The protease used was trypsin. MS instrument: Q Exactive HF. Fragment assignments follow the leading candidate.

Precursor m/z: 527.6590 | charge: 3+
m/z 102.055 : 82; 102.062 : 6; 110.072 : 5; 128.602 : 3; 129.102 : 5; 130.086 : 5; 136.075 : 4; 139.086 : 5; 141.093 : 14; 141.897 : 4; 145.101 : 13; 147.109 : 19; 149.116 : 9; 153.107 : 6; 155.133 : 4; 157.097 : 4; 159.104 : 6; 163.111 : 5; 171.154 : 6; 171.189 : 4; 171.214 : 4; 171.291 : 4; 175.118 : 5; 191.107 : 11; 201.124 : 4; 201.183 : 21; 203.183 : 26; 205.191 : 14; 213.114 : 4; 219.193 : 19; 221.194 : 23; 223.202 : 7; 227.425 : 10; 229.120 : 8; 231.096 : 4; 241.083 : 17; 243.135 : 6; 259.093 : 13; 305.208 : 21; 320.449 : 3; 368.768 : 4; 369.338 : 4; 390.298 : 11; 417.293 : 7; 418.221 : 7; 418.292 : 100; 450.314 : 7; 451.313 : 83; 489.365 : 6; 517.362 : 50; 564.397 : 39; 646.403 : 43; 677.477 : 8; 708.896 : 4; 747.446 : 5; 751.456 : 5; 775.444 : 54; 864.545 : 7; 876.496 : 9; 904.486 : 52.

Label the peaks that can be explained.
418.292 = b1, 451.313 = y1, 102.055 = immonium E, 775.444 = b4, 904.486 = b5, 517.362 = b2, 646.403 = b3, 564.397 = y2, 305.208 = tag ion, 390.298 = a1, 876.496 = a5, 677.477 = y3, 489.365 = a2, 747.446 = a4

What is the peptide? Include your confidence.
[iTRAQ8plex]-LVEEELLK[iTRAQ8plex] - 0.99

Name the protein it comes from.
HIRA interacting protein 3 (HIRIP3, A0A452E8Y2), residues 53 to 60; the same sequence is also encoded elsewhere (other genes: 1).

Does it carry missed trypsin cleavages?
Missed cleavages: none.

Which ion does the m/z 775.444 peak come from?
The ion b4 accounts for m/z 775.444: the first 4 residues (LVEE), charge 1+.

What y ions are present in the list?
y1, y2 and y3.